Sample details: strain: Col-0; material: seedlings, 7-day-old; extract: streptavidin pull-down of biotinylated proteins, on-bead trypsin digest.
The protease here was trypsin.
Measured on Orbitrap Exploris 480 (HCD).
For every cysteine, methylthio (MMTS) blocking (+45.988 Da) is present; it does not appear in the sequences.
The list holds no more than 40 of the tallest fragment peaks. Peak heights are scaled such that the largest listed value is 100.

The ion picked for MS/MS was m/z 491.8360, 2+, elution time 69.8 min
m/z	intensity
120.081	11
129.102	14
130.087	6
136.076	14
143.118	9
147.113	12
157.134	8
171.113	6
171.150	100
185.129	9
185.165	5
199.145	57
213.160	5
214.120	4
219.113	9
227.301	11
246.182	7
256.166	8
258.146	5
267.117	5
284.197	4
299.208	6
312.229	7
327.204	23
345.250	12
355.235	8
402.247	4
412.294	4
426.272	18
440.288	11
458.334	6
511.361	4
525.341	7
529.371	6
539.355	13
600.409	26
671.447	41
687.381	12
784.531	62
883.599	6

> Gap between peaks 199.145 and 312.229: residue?
The distance between the peaks is 113.084, which fits the residue mass of leucine or isoleucine (L/I), 113.084.

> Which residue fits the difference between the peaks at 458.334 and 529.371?
The match is alanine (A): gap 71.037, residue mass 71.037.

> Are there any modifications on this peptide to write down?
No, none.

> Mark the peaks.
a2: 171.150
y8: 784.531
b2: 199.145
y7: 671.447
y6: 600.409
internal LAAA: 327.204
y1-H2O: 129.102
y3: 345.250
y1: 147.113
internal LA: 185.129
internal VLAA: 355.235
internal LA-CO: 157.134
internal LAA: 256.166
b3: 312.229
b6: 525.341
y2: 246.182
y1-NH3: 130.087
y5: 529.371
y9: 883.599
y4: 458.334
internal VL-CO: 185.165
internal VL: 213.160
internal VLA: 284.197
internal AAA: 214.120

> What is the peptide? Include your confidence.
{"VVLAAAIVVK": "high"}

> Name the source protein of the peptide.
Coatomer subunit delta (At5g05010, Q93Y22), residues 2 to 11; it is shared, with other genes numbering 1.

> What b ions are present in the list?
b2, b3 and b6.

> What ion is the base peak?
Assignment for m/z 171.150: a2, i.e. the first 2 residues (VV), charge 1+, minus CO.

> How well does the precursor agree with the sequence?
-1.2 ppm, based on a calculated m/z of 491.8366.